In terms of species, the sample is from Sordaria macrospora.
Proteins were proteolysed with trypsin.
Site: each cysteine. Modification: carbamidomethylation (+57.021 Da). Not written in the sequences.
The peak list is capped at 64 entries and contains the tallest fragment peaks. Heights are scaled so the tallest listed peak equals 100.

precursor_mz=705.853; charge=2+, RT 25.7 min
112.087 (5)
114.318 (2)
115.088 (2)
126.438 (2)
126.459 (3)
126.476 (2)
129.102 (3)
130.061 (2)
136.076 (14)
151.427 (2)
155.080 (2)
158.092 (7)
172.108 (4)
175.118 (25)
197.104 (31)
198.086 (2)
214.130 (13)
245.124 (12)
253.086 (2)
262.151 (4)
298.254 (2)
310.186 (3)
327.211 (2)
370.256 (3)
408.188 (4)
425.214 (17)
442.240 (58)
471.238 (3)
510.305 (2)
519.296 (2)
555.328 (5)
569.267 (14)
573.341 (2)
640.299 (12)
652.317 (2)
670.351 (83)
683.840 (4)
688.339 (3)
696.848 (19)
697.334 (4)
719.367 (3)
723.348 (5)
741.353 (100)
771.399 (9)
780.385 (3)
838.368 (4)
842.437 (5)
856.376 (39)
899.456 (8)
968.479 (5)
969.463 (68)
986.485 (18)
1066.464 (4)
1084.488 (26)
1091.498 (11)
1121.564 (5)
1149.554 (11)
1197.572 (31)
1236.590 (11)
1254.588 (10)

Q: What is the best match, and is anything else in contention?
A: GRLDLDTAGSYSR (high, 99%)

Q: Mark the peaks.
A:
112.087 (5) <R-NH3 immonium>
114.318 (2) <unassigned>
115.088 (2) <unassigned>
126.438 (2) <unassigned>
126.459 (3) <unassigned>
126.476 (2) <unassigned>
129.102 (3) <unassigned>
130.061 (2) <unassigned>
136.076 (14) <Y immonium>
151.427 (2) <unassigned>
155.080 (2) <unassigned>
158.092 (7) <y1-NH3>
172.108 (4) <unassigned>
175.118 (25) <y1>
197.104 (31) <b2-NH3>
198.086 (2) <unassigned>
214.130 (13) <b2>
245.124 (12) <y2-NH3>
253.086 (2) <unassigned>
262.151 (4) <y2>
298.254 (2) <unassigned>
310.186 (3) <b3-NH3>
327.211 (2) <b3>
370.256 (3) <unassigned>
408.188 (4) <y3-NH3>
425.214 (17) <y3>
442.240 (58) <b4>
471.238 (3) <unassigned>
510.305 (2) <unassigned>
519.296 (2) <unassigned>
555.328 (5) <b5>
569.267 (14) <y5>
573.341 (2) <unassigned>
640.299 (12) <y6>
652.317 (2) <unassigned>
670.351 (83) <b6>
683.840 (4) <unassigned>
688.339 (3) <unassigned>
696.848 (19) <p-H2O^2>
697.334 (4) <p-NH3^2>
719.367 (3) <unassigned>
723.348 (5) <y7-H2O>
741.353 (100) <y7>
771.399 (9) <b7>
780.385 (3) <unassigned>
838.368 (4) <y8-H2O>
842.437 (5) <b8>
856.376 (39) <y8>
899.456 (8) <b9>
968.479 (5) <b10-H2O>
969.463 (68) <y9>
986.485 (18) <b10>
1066.464 (4) <unassigned>
1084.488 (26) <y10>
1091.498 (11) <unassigned>
1121.564 (5) <a11>
1149.554 (11) <b11>
1197.572 (31) <y11>
1236.590 (11) <b12>
1254.588 (10) <unassigned>

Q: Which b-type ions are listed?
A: b2, b3, b4, b5, b6, b7, b8, b9, b10, b11 and b12.

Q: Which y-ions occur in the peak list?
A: y1, y2, y3, y5, y6, y7, y8, y9, y10 and y11.